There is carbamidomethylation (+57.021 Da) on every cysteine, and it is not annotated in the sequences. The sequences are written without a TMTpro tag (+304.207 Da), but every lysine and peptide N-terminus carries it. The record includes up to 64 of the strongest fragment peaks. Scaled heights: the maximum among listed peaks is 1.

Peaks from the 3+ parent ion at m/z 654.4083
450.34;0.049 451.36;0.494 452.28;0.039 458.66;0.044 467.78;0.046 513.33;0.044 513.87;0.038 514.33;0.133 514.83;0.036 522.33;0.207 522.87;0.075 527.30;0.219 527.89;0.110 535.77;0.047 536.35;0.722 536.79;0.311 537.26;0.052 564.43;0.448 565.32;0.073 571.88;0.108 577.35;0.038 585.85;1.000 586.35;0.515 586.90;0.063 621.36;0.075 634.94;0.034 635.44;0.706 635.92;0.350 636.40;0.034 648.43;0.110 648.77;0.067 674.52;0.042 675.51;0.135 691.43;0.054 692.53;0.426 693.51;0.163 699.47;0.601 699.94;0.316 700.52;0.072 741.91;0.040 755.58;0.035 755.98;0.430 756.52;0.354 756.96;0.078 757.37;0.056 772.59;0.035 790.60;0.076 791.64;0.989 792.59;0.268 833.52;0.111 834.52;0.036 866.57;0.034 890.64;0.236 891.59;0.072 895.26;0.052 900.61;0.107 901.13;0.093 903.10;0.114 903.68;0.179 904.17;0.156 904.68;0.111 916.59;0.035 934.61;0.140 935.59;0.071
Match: LSSLQTHVVQLK (99%)
Modified residues: only the fixed ones | Elemental formula: C76[13C]14H155N19[15N]4O24 | Calculated mass: 1960.1966 Da | Precursor mass error: +3.3 ppm | Intensity explained: 64% | Source protein: Ig-like domain-containing protein (LOC717432, A0A5F8A179) | Residues: 302-313 | Taxon: Macaca mulatta
Peak labels: {"b8++": 585.85, "y4": 791.64, "b7++": 536.35, "b9++": 635.44, "b10++": 699.47, "y1": 451.36, "y2 or a3": 564.43, "b11++": 755.98, "y3": 692.53, "y4 isotope": 792.59, "y5": 890.64, "b7-H2O++": 527.30, "y3 isotope": 693.51, "b6": 934.61, "y3-NH3": 675.51, "y6++": 514.33, "b5": 833.52, "precursor-H2O+++": 648.43, "y5 isotope": 891.59, "b6 isotope": 935.59, "b6++": 467.78, "y3-H2O": 674.52, "y1 isotope": 452.28, "b5 isotope": 834.52, "y11++": 772.59, "b6-H2O": 916.59}

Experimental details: Sample: Macaca mulatta. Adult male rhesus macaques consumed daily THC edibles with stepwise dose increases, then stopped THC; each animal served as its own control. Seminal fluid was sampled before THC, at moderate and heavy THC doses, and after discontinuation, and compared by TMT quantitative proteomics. Experimental condition: run type: fraction series; material: seminal fluid; mixed conditions: pre-THC, moderate THC, heavy THC and post-discontinuation samples plus pooled reference. Digestion: trypsin. MS used: Orbitrap Fusion. The fragment scans are low resolution (about ±0.5 m/z).